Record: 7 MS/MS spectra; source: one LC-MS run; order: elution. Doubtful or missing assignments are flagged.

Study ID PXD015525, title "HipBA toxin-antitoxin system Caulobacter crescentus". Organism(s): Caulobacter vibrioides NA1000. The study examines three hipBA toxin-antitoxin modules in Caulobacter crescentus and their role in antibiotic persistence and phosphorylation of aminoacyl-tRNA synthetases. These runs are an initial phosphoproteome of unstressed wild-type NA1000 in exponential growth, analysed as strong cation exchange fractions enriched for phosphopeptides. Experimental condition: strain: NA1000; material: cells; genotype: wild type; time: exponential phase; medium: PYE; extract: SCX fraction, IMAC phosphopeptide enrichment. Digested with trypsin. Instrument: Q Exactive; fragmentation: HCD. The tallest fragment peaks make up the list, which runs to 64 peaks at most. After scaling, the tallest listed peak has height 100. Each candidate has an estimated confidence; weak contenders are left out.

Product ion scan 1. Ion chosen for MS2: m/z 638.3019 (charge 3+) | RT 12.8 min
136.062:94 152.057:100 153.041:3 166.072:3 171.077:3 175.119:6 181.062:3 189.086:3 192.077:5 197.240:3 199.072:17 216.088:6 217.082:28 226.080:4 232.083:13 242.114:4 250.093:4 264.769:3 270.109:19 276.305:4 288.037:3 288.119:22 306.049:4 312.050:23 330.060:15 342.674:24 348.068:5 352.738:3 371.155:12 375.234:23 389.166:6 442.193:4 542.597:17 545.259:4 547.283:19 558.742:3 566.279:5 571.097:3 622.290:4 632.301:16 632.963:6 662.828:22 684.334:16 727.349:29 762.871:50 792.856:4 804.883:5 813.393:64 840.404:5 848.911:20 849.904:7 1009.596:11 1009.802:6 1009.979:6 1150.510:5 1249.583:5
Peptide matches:
1. (+27.99)-STATAESRPYHHGDLSR, high
Error: +0.8 ppm
Matched intensity: 52%
Bond coverage: 9 of 16
Precursor neutral mass: 1911.884 Da
Fragment annotation:
- y14^2, 813.393
- y13^2, 762.871
- y12^2, 727.349
- b2, 217.082
- y6^2, 342.674
- y3, 375.234
- b3, 288.119
- y11^2, 662.828
- y15^2, 848.911
- y5, 547.283
- b3-H2O, 270.109
- y14^3, 542.597
- b2-H2O, 199.072
- prec-H2O^3, 632.301
- b4-H2O, 371.155
- b4, 389.166
- y1, 175.119
- y14-NH3^2, 804.883
- y15-NH3^2, 840.404
- y15^3, 566.279
- b5-H2O, 442.193
- a2, 189.086

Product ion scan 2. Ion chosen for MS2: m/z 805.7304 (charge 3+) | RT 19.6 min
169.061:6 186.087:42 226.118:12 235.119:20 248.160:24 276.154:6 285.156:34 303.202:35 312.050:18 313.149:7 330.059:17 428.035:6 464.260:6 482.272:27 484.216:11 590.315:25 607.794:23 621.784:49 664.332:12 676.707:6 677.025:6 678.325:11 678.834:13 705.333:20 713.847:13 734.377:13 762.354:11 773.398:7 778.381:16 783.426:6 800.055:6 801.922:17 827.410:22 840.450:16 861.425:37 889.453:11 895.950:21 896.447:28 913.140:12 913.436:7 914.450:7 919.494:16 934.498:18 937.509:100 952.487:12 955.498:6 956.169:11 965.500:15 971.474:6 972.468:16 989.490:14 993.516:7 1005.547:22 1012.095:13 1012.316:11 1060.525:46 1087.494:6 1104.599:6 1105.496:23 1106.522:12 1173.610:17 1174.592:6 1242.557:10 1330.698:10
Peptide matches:
1. YSNFLHGQSAHIAQGVDATDK(+27.99)K, moderate
2. YSNFLHGQSAHIAQGVDATDKK(+27.99), very low
Precursor neutral mass: 2414.169 Da
Fragment annotation (best match):
- b11^2, 621.784
- y10, 1060.525
- y8, 861.425
- y2, 303.202
- QGV internal, 285.156
- y17^2 iso1, 896.447
- y5, 590.315
- b10, 1105.496
- y16^2, 827.410
- y17^2, 895.950
- y6, 705.333
- y11, 1173.610
- y9-NH3, 972.468
- y9, 989.490
- b13^2, 713.847
- y18^2, 952.487
- b6, 762.354
- b12^2, 678.325
- b11, 1242.557
- b17^2, 913.436
- prec-NH3^3, 800.055
- b10-H2O, 1087.494
- y9-H2O, 971.474

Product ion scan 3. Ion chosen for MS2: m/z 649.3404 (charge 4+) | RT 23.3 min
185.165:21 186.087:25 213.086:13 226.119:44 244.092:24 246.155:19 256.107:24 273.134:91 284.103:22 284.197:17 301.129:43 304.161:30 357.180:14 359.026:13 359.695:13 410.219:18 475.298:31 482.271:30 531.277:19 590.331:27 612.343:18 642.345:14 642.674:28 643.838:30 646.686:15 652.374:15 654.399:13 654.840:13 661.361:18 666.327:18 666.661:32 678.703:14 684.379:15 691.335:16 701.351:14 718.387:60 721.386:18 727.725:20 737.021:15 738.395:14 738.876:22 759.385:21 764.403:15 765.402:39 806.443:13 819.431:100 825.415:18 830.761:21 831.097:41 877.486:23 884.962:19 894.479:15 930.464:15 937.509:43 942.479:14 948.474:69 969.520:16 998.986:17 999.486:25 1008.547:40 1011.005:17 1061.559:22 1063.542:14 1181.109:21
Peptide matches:
1. NWNELIRPEK(+27.99)PQIETGADATRK, moderate
Precursor neutral mass: 2593.332 Da
Fragment annotation:
- y8, 819.431
- a2, 273.134
- y9, 948.474
- y7, 718.387
- PQ internal, 226.119
- b2, 301.129
- y20^3, 765.402
- y4, 475.298
- y12^2, 643.838
- y5, 590.331
- NE internal, 244.092
- b2-NH3, 284.103
- y10, 1061.559
- y10^2, 531.277
- y6, 661.361
- y8^2, 410.219
- PEK(+27.99)PQI internal, 721.386
- y17^2, 969.520
- y9-H2O, 930.464
- y17^3, 646.686
- y18^3, 684.379
- y7-NH3, 701.351
- b10^2, 654.840
- y7^2, 359.695

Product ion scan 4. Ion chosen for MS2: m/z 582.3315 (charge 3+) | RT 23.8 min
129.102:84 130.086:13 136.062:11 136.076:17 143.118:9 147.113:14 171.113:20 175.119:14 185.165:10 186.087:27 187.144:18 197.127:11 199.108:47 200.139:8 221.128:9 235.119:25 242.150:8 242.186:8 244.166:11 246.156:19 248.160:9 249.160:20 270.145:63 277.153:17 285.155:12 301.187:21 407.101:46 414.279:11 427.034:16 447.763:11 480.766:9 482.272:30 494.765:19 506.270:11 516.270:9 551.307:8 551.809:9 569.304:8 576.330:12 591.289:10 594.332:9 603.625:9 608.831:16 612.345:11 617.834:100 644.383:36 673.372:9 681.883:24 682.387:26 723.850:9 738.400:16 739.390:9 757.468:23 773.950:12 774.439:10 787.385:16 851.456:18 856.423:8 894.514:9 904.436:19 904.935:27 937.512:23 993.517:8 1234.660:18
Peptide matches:
1. (+27.99)-AVALKPGADHIMVIGPK, high
Error: +1.2 ppm
Matched intensity: 55%
Bond coverage: 11 of 16
Precursor neutral mass: 1743.973 Da
Fragment annotation:
- y12^2, 617.834
- y1-H2O, 129.102
- b3, 270.145
- b2, 199.108
- y6, 644.383
- y13^2 iso1, 682.387
- y13^2, 681.883
- y7, 757.468
- y3, 301.187
- a2, 171.113
- b10^2, 494.765
- b9, 851.456
- y12, 1234.660
- y12-H2O^2, 608.831
- y1, 147.113
- y1-NH3, 130.086
- prec-H2O^3, 576.330
- y15^2, 773.950
- y2, 244.166
- y8^2, 447.763
- PGADHI internal, 591.289
- b11^2 iso1, 551.809
- y13-NH3^2, 673.372
- y8, 894.514
- a3, 242.150
- LK internal, 242.186
- y11^2, 569.304
- b11^2, 551.307

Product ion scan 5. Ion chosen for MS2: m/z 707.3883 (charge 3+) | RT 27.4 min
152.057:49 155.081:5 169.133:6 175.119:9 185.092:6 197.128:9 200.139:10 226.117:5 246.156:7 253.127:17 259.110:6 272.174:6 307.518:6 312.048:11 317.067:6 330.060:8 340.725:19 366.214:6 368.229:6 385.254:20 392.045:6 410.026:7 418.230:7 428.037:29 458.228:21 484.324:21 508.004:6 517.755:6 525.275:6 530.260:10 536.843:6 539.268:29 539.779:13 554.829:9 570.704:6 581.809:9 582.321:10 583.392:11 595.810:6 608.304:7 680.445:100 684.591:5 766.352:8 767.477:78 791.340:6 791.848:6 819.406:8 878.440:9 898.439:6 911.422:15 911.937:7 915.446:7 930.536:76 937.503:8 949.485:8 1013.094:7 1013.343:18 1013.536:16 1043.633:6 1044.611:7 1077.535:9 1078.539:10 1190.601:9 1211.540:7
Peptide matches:
1. (+27.99)-NKIEDHLAQIYSPVVPLR, low
2. NK(+27.99)IEDHLAQIYSPVVPLR, very low
Precursor neutral mass: 2119.143 Da
Fragment annotation (best match):
- y6, 680.445
- y7, 767.477
- y8, 930.536
- b9^2, 539.268
- y4, 484.324
- y3, 385.254
- y6^2, 340.725
- b2-H2O, 253.127
- y5, 583.392
- b9-H2O^2, 530.260
- b9 iso1, 1078.539
- b7, 878.440
- y1, 175.119
- b10, 1190.601
- PV internal, 197.128
- b9, 1077.535
- b8, 949.485
- y9, 1043.633
- b10^2, 595.810
- SP internal, 185.092
- PV-CO internal, 169.133
- b3-H2O, 366.214
- y3-NH3, 368.229

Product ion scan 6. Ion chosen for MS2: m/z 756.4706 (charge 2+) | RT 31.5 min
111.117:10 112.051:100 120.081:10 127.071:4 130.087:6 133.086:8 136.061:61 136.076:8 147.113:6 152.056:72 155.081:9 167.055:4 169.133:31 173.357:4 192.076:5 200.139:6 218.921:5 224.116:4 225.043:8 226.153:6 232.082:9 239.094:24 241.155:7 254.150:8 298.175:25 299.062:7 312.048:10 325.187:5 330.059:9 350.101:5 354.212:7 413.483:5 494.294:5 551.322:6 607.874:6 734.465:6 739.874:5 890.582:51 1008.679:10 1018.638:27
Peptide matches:
1. (+27.99)-VLGPVGAPIGLHLIK, low
Precursor neutral mass: 1510.927 Da
Fragment annotation:
- y8, 890.582
- y10, 1018.638
- b3, 298.175
- GPV internal, 254.150
- b2, 241.155
- y1-NH3, 130.087
- b6, 551.322
- y1, 147.113
- b5, 494.294
- PVGA internal, 325.187

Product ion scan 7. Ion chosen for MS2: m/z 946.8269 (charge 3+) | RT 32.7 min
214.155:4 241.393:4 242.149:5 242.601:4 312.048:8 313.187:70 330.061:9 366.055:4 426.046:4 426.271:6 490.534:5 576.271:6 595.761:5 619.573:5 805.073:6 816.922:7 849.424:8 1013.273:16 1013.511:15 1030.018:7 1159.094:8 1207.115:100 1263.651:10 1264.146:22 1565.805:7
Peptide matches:
1. ALQLPAWNEALGLPRPFDQQW(+31.99)SLR, very low
Precursor neutral mass: 2837.459 Da
Fragment annotation:
- y20^2, 1207.115
- b3, 313.187
- y21^2 iso1, 1264.146
- y21^2, 1263.651
- y6, 849.424
- y17^2, 1030.018
- b4, 426.271
- y4-NH3, 576.271
- LQ internal, 242.149
- LQ-CO internal, 214.155